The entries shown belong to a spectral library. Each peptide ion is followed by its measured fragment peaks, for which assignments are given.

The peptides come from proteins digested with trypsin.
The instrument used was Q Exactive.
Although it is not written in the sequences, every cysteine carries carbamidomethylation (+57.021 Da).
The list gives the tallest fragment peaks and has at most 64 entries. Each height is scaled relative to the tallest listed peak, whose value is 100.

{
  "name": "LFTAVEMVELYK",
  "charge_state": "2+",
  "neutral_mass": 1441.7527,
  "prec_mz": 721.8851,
  "peaks": {"120.08": [92, "immonium F"], "129.10": [9, "y1-18"], "130.09": [8, "y1-17"], "136.08": [12, "immonium Y"], "145.10": [12, "int TA-28"], "147.11": [13, "y1"], "171.11": [4, "int AV"], "173.09": [18, "int TA"], "201.12": [4, "int VE-28"], "203.12": 4, "221.13": [4, "int FT-28"], "229.12": [17, "int VE"], "231.11": [11, "int FT-18"], "233.17": [100, "a2"], "243.13": [5, "int EL"], "249.12": [9, "int FT"], "254.15": [5, "int TAV-18"], "261.09": [9, "int EM"], "261.16": [40, "b2"], "272.16": [7, "int TAV"], "274.16": 4, "300.16": [5, "int AVE"], "302.15": 10, "310.18": [29, "y2"], "342.15": [7, "int VEM-18"], "342.20": [6, "int VEL"], "344.20": [32, "b3-18"], "360.16": [34, "int VEM"], "362.21": [18, "b3"], "383.19": [4, "y6-17^2"], "387.24": 12, "391.58": 5, "401.20": [5, "int TAVE"], "415.24": [9, "b4-18"], "423.26": [27, "y3"], "431.20": [6, "int AVEM"], "433.25": [5, "b4"], "459.23": [5, "int VEMV"], "471.19": 8, "473.24": [7, "int MVEL"], "489.20": [13, "int EMVE"], "514.23": 9, "532.24": 15, "534.29": [13, "y4-18"], "552.30": [37, "y4"], "588.27": 5, "602.29": 7, "631.31": 8, "651.37": [25, "y5"], "656.33": [7, "y11-18^2"], "659.31": 9, "742.34": 3, "760.36": 10, "765.35": 3, "782.41": [43, "y6"], "808.40": 3, "893.44": [12, "y7-18"], "911.45": [75, "y7"], "1002.49": [4, "b9-18"], "1010.52": [62, "y8"], "1081.56": [37, "y9"], "1182.61": [51, "y10"], "1192.59": 5, "1330.66": 3}
}
Estimated confidence: 0.99

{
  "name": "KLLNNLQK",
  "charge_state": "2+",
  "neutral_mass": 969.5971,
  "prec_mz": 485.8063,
  "peaks": {"70.06": 19, "72.08": 10, "74.06": 6, "82.36": 4, "82.36": 3, "84.04": [6, "immonium Q-17"], "84.08": [100, "immonium K-17"], "86.10": [57, "immonium L/I"], "87.06": [3, "immonium N"], "101.07": [9, "immonium Q"], "101.11": [9, "a1"], "102.06": 3, "110.07": 28, "115.09": 4, "120.08": 9, "129.10": [86, "y1-18"], "130.09": [12, "y1-17"], "136.08": 16, "147.11": [19, "y1"], "159.11": 3, "169.10": 3, "175.12": 7, "193.10": 14, "197.16": 12, "200.14": 3, "221.09": 4, "226.12": 34, "228.13": 2, "240.13": 3, "241.12": 2, "242.19": [4, "b2"], "257.16": [5, "y2-18"], "258.15": [11, "y2-17"], "260.20": 8, "268.17": 2, "275.17": [5, "y2"], "301.19": 3, "309.16": 3, "326.18": 3, "339.20": 14, "342.18": [13, "int LNN"], "357.21": 3, "371.23": [3, "y3-17"], "372.19": 7, "379.21": 5, "388.26": [7, "y3"], "395.04": 2, "450.27": 3, "455.26": [3, "int LLNN"], "457.28": 30, "467.26": 5, "476.73": 3, "549.31": 2, "561.28": 2, "566.33": [3, "b5-17"], "599.32": [5, "y5-17"], "616.34": [7, "y5"], "635.36": 5, "680.37": 3, "712.40": [3, "y6-17"], "729.43": [24, "y6"], "742.34": 3, "757.41": 4, "842.51": [19, "y7"]}
}
Estimated confidence: 0.99